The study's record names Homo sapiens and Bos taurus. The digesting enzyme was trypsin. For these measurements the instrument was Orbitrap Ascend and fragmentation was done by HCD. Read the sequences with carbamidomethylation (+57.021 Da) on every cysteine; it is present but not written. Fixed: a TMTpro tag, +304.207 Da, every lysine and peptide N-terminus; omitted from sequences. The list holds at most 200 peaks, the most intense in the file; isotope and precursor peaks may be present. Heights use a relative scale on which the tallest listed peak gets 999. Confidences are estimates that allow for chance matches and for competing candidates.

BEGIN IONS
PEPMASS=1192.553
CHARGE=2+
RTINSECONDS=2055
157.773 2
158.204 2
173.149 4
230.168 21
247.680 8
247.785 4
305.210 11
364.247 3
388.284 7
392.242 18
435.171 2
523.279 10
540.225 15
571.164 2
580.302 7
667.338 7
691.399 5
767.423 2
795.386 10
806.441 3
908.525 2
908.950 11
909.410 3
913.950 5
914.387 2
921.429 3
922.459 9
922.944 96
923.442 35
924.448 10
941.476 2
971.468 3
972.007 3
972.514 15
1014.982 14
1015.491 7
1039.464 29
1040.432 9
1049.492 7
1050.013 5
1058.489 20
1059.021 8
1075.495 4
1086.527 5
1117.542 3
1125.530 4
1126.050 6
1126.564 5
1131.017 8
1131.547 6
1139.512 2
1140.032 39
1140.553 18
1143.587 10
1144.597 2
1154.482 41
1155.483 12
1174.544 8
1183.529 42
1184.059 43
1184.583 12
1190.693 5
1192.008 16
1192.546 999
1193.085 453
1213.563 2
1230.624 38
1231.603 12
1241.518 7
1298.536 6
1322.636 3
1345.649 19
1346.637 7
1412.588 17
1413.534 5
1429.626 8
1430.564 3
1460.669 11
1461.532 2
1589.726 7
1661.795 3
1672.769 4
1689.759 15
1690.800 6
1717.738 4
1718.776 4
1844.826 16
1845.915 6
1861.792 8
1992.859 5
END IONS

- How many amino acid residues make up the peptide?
  Residues: 17.

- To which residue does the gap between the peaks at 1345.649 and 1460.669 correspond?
  Gap of 115.020 observed, consistent with residue mass 115.027 for aspartate (D).

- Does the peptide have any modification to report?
  No modifications to list.

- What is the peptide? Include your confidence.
  SMGSQEDDSGNKPSSYS - 0.99

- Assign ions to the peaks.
  cleaved tag (305.21); a1 (364.25); b1 (392.24); b2 (523.28); y5 (540.23); b3 (580.30); b4 (667.34); internal SGNK (691.40); b5 (795.39); b12-18^2+ (913.95); b12^2+ (922.94); b12^2+ 13C (923.44); b13^2+ (971.47); y6 (972.51); b14^2+ (1014.98); b14^2+ 13C (1015.49); b7 (1039.46); b15-18^2+ (1049.49); b15^2+ (1058.49); b16-18^2+ (1131.02); b16^2+ (1140.03); y8 (1143.59); y8 13C (1144.60); b8 (1154.48); b8 13C (1155.48); prec-18^2+ (1183.53); prec^2+ (1192.55); y9 (1230.62); b9 (1241.52); b10 (1298.54); y10 (1345.65); b11 (1412.59); y11 (1460.67); y12 (1589.73); y16 (1992.86)

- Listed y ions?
  y5, y6, y8, y9, y10, y11, y12 and y16.

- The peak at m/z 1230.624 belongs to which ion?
  That peak, m/z 1230.624, is y9: the last 9 residues (SGNKPSSYS), charge 1+.

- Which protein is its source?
  COP9 signalosome complex subunit 3 (COPS3, Q9UNS2, Homo sapiens), residues 407 to 423 (other genes whose proteins hold it: 1).